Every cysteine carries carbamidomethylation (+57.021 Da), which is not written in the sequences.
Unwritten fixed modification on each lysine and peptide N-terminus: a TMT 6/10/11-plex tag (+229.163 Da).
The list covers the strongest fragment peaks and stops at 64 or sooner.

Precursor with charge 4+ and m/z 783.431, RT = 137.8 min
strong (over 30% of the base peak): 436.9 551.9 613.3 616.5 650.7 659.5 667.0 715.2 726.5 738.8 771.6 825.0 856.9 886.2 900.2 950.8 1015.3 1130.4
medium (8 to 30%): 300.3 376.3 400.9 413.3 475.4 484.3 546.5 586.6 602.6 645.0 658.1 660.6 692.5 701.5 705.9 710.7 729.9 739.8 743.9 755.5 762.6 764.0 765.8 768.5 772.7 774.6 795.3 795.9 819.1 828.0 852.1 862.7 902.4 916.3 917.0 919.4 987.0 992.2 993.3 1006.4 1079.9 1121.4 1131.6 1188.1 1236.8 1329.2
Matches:
1) RLEEDTEETSGLLEQLRQDLAVK (confidence 99%)
PTMs: only the fixed ones
Intensity explained: 70%
Bond coverage: 18 of 22
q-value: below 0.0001
Protein match: Golgin subfamily A member 3 (Golga3, P55937)
Protein positions: 794-816
Taxon: Mus musculus
Residues whose order the peaks leave open: R1-E4, L16-R17
Assignments: 376.3 y1 | 436.9 b5^2 | 475.4 y2 | 546.5 y3 | 551.9 b7^2 | 586.6 y8^2 | 616.5 b8^2 | 650.7 y9^2 | 659.5 y4 | 660.6 y4 13C | 667.0 b9^2 | 710.7 b10^2 | 715.2 y10^2 | 729.9 b11-H2O^2 | 738.8 b11^2 | 743.9 b17^3 | 771.6 y11^2 | 774.6 y5 | 825.0 b19^3 | 828.0 y12^2 | 852.1 b13^2 | 856.9 y13^2 | 862.7 b20^3 | 886.2 b21^3 | 900.2 y14^2 | 902.4 y6 | 919.4 b22^3 | 950.8 y15^2 | 1015.3 y16^2 | 1079.9 y17^2 | 1130.4 y18^2 | 1188.1 y19^2 | 1236.8 b19^2

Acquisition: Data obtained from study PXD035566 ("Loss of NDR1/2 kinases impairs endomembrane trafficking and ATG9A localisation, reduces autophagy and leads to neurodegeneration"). The material is from Mus musculus. The sample: strain: C57BL/6J background; material: hippocampus; time: postnatal day 20; extract: total proteome (phospho-enrichment flow-through), high-pH reversed-phase fraction; tmt mix: 5 control and 5 Ndr1/2 double knockout hippocampi; fraction: high-pH fraction 4. The protein sample was treated with trypsin for digestion. Setup: Orbitrap Eclipse, CID. Fragment tolerance: 0.5 m/z.